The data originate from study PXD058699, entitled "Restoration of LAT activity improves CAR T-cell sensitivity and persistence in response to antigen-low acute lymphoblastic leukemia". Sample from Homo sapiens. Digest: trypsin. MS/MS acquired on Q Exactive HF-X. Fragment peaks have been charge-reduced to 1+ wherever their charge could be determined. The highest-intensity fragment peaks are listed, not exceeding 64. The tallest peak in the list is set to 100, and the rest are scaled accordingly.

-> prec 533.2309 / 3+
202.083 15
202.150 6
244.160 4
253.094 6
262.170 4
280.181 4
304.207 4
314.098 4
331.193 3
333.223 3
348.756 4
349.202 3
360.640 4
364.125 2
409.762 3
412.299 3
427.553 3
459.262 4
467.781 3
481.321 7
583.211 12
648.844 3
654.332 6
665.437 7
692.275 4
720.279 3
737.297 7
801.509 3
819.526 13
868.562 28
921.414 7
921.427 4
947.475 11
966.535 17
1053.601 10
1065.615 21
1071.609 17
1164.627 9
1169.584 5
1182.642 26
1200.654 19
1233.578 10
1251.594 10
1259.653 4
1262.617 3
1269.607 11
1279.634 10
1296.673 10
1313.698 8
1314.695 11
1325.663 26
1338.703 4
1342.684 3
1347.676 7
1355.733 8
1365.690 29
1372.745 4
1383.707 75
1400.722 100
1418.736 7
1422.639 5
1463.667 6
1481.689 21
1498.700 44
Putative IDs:
  SNEHDHS[Phospho]K[Label:2H(4)]S[Phospho]K[Label:2H(4)]EK[Label:2H(4)]	0.90
Molecular formula: C57H82[2H]12N20O29P2
Precursor error: -1.0 ppm
Cleavages seen: 5 of 11
Organism: Homo sapiens
Precursor neutral mass: 1596.671 Da
Order taken from the database: S1-N2, E3-D5, S7-S9, E11-K12
Ion assignments:
| m/z | ion |
|---|---|
| 280.181 | y2 |
| 412.299 | y3 |
| 202.083 | b2 |
| 583.211 | b5 |
| 720.279 | b6 |
| 360.640 | b6 2+ |
| 262.170 | y2-H2O |
| 481.321 | y4-H3PO4 |
| 1169.584 | y9-H3PO4 |
| 314.098 | b3-NH3 |
| 921.414 | b8-H3PO4 |
| 692.275 | a6 |